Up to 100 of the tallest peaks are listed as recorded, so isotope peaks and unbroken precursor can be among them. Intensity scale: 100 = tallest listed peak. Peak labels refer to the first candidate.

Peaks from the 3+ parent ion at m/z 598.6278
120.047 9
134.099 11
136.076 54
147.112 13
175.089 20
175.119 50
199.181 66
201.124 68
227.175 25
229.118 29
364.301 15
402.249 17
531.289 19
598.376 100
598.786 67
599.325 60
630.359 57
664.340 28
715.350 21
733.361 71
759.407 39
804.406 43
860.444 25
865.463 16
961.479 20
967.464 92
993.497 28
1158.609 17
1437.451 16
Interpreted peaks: 175.12 [y1] | 402.25 [y3] | 630.36 [y5] | 759.41 [y6] | 860.44 [y7] | 961.48 [y8] | 227.18 [b2] | 199.18 [a2]
ID: ILNSGNSM[Oxidation]TTEDIVQR (good, 90%)
Mods: oxidation on M8 | Chemical formula: C72H124N22O29S | Share of listed intensity explained: 27% | Bonds covered: 7 of 15 | Protein match: ethanolamine-phosphate cytidylyltransferase (LOC113501133, A0A7E5WBC5) | Position in protein: 320-335 | Order not fixed by the main ion series: N3-M8, D12-I13, V14-Q15

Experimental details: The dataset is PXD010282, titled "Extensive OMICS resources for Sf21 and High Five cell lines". The study's record names Spodoptera frugiperda and Trichoplusia ni. Recorded for this sample: strain: High Five; material: cells; extract: tryptic peptides, high pH reversed-phase prefractionated; method: MaxQuant Andromeda peak list, HCD FTMS. Digestion enzyme: trypsin. Fragment peaks have been charge-reduced to 1+ wherever their charge could be determined.